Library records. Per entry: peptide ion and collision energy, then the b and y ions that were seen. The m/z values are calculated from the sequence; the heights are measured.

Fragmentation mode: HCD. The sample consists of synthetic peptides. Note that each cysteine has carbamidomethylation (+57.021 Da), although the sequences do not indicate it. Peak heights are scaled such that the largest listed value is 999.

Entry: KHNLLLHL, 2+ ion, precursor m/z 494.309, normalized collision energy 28
132.102 20 y1
266.161 110 b2
269.161 370 y2
380.204 20 b3
382.245 80 y3
428.761 490 b7++
430.261 999 y7++
493.288 30 b4
495.329 50 y4
606.372 40 b5
608.413 40 y5
719.456 120 b6
722.456 180 y6
859.515 130 y7

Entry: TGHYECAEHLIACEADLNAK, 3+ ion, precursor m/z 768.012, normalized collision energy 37
147.113 330 y1
159.076 30 b2
218.150 360 y2
296.135 839 b3
332.193 350 y3
445.277 390 y4
459.199 200 b4
543.209 999 b9++
560.304 160 y5
588.241 160 b5
599.751 260 b10++
631.341 130 y6
656.293 80 b11++
677.843 40 y12++
691.812 70 b12++
748.272 110 b6
760.384 120 y7
771.827 50 b13++
819.309 210 b7
836.348 70 b14++
920.414 270 y8
929.380 100 b16++
948.352 799 b8
991.451 470 y9
1085.411 160 b9
1104.535 250 y10
1198.495 60 b10
1217.620 90 y11

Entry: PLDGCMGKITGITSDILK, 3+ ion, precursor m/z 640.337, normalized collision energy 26
147.113 220 y1
187.144 40 y3++
211.144 350 b2
260.197 110 y2
326.171 110 b3
373.281 100 y3
430.194 70 b8++
486.736 230 b9++
537.260 110 b10++
543.223 80 b5
622.312 140 b12++
674.264 70 b6
676.388 270 y6
716.352 70 b14++
773.866 150 b15++
789.472 70 y7
797.421 250 y15++
830.408 80 b16++
846.493 370 y8
854.934 999 y16++
859.380 110 b8
911.476 380 y17++
947.541 370 y9
972.464 70 b9
1060.625 160 y10

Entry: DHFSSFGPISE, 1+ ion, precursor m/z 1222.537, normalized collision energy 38
253.093 999 b2
400.162 410 b3
445.229 20 y4
487.194 80 b4
574.226 20 b5
778.315 20 b7

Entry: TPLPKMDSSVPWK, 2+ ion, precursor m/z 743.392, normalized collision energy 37
147.113 659 y1
199.108 480 b2
312.192 220 b3
333.192 420 y2
430.245 999 y3
529.313 90 y4
539.273 150 y9++
587.800 100 y10++
703.377 110 y6
818.404 110 y7
949.445 180 y8
957.471 949 b9
1056.539 130 b10
1077.540 140 y9
1174.593 220 y10

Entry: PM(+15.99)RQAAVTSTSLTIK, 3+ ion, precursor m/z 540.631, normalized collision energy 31
147.113 260 y1
245.095 10 b2
260.197 90 y2
265.131 80 b4++
300.650 370 b5++
331.708 10 y6++
336.168 999 b6++
361.245 110 y3
375.224 30 y7++
385.703 350 b7++
401.197 30 b3
425.748 20 y8++
436.226 130 b8++
474.329 30 y4
479.742 40 b9++
529.255 50 b4
530.266 30 b10++
561.361 160 y5
573.782 30 b11++
600.292 90 b5
662.408 270 y6
671.329 420 b6
680.848 20 b13++
688.399 70 y13++
749.440 460 y7
761.917 70 y14++
770.398 210 b7
850.488 649 y8
871.445 30 b8
949.556 120 y9
958.477 10 b9
1020.594 20 y10

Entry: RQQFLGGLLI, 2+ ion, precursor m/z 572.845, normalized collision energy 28
132.102 100 y1
245.186 300 y2
365.703 30 b6++
394.214 120 b7++
413.226 20 b3
450.756 110 b8++
507.298 20 b9++
560.294 30 b4
673.378 80 b5
730.399 40 b6
787.421 430 b7
900.505 999 b8
1013.589 200 b9

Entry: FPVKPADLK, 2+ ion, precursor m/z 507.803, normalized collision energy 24
147.113 120 y1
245.128 120 b2
260.197 999 y2
344.197 80 b3
385.742 40 y7++
434.269 669 y8++
472.292 100 b4
543.314 190 y5
671.409 110 y6
755.409 789 b7
770.477 170 y7
867.530 50 y8
868.493 90 b8

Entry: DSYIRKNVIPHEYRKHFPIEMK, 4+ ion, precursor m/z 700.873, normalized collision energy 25
147.113 55 y1
278.153 166 y2
488.764 55 b8++
545.306 278 b9++
571.296 333 y13+++
674.863 55 y10++
841.780 389 b20+++
856.440 999 y13++
885.460 111 b21+++
1089.605 111 b9